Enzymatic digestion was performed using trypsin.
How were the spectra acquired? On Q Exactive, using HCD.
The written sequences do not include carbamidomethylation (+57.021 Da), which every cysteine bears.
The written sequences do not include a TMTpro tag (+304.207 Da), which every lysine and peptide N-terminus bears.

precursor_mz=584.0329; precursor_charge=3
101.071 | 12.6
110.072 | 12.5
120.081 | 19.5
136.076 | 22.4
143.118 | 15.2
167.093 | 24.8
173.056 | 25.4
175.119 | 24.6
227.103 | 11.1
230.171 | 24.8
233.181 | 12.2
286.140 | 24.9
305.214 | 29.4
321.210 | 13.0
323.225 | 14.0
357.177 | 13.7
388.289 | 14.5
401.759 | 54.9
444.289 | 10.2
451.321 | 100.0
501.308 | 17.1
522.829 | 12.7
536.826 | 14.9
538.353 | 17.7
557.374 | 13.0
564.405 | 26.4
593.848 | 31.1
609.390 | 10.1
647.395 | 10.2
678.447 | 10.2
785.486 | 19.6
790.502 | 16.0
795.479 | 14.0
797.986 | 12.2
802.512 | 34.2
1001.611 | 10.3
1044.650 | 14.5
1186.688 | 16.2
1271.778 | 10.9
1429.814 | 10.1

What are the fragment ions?
451.321 y1; 564.405 y2; 678.447 y3; 802.512 b4; 401.759 b4(2+); 1001.611 b7; 501.308 b7(2+); 536.826 b8(2+); 1186.688 b9; 593.848 b9(2+); 557.374 b2-NH3; 785.486 b4-NH3; 305.214 intact tag

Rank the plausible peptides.
1. RILDAAGANLK, confident